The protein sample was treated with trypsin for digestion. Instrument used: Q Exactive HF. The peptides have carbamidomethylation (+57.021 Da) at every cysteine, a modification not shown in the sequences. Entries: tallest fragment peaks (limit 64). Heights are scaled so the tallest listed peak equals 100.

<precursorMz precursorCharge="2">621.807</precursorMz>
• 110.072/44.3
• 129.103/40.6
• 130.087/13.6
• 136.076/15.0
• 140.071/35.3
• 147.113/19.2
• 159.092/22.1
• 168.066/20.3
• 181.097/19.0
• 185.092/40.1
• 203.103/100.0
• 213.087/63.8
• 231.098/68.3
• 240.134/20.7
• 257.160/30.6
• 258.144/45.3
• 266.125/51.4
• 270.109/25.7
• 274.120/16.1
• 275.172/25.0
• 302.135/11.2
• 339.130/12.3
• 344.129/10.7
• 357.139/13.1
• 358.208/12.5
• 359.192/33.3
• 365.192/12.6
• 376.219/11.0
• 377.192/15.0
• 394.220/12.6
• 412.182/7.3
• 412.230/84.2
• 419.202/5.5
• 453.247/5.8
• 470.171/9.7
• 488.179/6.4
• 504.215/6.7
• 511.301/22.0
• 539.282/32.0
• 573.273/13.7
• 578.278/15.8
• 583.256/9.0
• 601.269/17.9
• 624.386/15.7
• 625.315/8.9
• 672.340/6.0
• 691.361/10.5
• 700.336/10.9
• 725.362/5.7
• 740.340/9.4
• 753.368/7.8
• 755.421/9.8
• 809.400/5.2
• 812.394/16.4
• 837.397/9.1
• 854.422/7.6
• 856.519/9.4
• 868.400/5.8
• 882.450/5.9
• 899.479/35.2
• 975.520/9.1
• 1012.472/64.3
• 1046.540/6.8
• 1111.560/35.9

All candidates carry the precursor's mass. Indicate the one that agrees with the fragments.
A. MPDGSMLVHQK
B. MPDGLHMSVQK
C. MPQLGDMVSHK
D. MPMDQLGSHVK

Answer: A
Matches among the b and y ions: 10 for A, 6 for B, 2 for C and 2 for D.

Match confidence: probable
Matched peaks:
147.113 y1+
275.172 y2+
412.230 y3+
511.301 y4+
624.386 y5+
755.421 y6+
899.479 y8+
1111.560 y10+
344.129 b3+
488.179 b5+
129.103 y1-H2O+
130.087 y1-NH3+
257.160 y2-H2O+
258.144 y2-NH3+
394.220 y3-H2O+
882.450 y8-NH3+
470.171 b5-H2O+
270.109 internal PDG
357.139 internal PDGS
365.192 internal VHQ
601.269 internal PDGSML
110.072 imm H